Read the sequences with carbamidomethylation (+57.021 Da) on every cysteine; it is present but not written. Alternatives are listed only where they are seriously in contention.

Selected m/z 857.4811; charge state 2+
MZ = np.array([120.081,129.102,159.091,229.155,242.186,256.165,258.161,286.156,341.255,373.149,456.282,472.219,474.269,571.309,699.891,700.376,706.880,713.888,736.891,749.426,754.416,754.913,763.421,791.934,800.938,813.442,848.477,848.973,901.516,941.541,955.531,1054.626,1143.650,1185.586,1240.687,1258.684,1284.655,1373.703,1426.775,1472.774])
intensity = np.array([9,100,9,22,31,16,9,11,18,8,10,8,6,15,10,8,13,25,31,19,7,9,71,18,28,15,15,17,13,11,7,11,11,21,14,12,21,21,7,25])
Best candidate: IKVDDNKKLGEWVGL (secure, 99%)
Chemical formula: C78H128N20O23
Precursor mass error: +0.9 ppm
Order not shown by the fragments: N6-K7, G10-E11
Identified fragments: 763.421 -> b13++; 242.186 -> b2+; 736.891 -> y13++; 800.938 -> y14++; 713.888 -> b12++; 1472.774 -> y13+; 1373.703 -> y12+; 791.934 -> b14++; 341.255 -> b3+; 848.973 -> parent-NH3++; 571.309 -> b5+; 813.442 -> b7+; 848.477 -> parent-H2O++; 1240.687 -> b11+; 901.516 -> y8+; 1258.684 -> y11+; 1143.650 -> y10+; 286.156 -> internal-WV; 1054.626 -> b9+; 941.541 -> b8+; 456.282 -> b4+; 258.161 -> internal-WV-CO; 159.091 -> imm. W; 754.913 -> b13-NH3++; 373.149 -> internal-GEW; 472.219 -> internal-GEWV; 754.416 -> b13-H2O++; 1426.775 -> b12+; 474.269 -> y4+

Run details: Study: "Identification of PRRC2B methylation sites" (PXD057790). The sample analysed here came from Homo sapiens. The sample: strain: HEK 293T; extract: chymotrypsin digest. Proteins were proteolysed with chymotrypsin. Recorded with HCD fragmentation (instrument: Q Exactive).